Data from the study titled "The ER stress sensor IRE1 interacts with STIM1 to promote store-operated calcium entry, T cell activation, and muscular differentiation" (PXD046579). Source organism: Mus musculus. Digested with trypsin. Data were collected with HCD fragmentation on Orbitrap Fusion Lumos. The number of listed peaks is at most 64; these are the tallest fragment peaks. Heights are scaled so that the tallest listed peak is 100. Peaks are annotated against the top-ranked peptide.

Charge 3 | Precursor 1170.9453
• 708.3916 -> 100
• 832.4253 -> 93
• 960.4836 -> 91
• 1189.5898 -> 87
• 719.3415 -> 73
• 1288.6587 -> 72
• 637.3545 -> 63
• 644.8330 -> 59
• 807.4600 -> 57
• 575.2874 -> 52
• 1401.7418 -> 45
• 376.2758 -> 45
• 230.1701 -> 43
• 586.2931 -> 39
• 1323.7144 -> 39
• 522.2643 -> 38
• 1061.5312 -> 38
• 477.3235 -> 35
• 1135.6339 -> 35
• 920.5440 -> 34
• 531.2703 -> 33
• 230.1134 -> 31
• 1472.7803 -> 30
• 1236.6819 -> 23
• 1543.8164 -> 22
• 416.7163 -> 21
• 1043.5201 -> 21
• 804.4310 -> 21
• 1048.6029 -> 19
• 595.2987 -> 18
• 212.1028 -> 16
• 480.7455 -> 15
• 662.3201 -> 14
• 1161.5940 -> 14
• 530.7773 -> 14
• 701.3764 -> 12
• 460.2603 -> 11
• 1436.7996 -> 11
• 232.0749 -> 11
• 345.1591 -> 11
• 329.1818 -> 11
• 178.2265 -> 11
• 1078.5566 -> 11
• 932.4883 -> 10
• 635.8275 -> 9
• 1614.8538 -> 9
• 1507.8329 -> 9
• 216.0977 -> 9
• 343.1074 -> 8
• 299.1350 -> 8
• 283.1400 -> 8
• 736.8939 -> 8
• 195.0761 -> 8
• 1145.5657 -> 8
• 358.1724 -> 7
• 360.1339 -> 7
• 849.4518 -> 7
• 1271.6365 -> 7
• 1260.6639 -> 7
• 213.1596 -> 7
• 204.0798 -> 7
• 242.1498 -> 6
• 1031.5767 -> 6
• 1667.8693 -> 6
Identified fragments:
* 376.2758 = y1
* 477.3235 = y2
* 637.3545 = y3
* 708.3916 = y4
* 807.4600 = y5
* 920.5440 = y6
* 1048.6029 = y7
* 1135.6339 = y8
* 1236.6819 = y9
* 1323.7144 = y10
* 1436.7996 = y11
* 1507.8329 = y12
* 1667.8693 = y13
* 460.2603 = b2
* 575.2874 = b3
* 662.3201 = b4
* 719.3415 = b5
* 832.4253 = b6
* 960.4836 = b7
* 1061.5312 = b8
* 1189.5898 = b9
* 1288.6587 = b10
* 1401.7418 = b11
* 1472.7803 = b12
* 1543.8164 = b13
* 1614.8538 = b14
* 1031.5767 = y7-NH3
* 1043.5201 = b8-H2O
* 1271.6365 = b10-NH3
* 804.4310 = a6
* 932.4883 = a7
* 1161.5940 = a9
* 1260.6639 = a10
* 204.0798 = internal C[Carbamidomethyl]A-CO
* 212.1028 = internal QT-H2O
* 213.1596 = internal VI
* 216.0977 = internal SQ
* 230.1134 = internal QT
* 232.0749 = internal C[Carbamidomethyl]A
* 242.1498 = internal LQ
* 329.1818 = internal TQV
* 345.1591 = internal C[Carbamidomethyl]AL
* 358.1724 = internal QTQ
* 360.1339 = internal QC[Carbamidomethyl]A
* 230.1701 = tag ion
Hits: {"[TMT6plex]-TEDSGLQTQVIAAATQC[Carbamidomethyl]ALSTSQLVAC[Carbamidomethyl]TK[TMT6plex]": 0.99}
Modified residues: a TMT 6/10/11-plex tag on the N-terminus, carbamidomethylation on C17, carbamidomethylation on C27 and a TMT 6/10/11-plex tag on K29 | Error: +0.8 ppm | Bonds covered: 26 of 28 | Order taken from the database: T1-E2, T15-Q16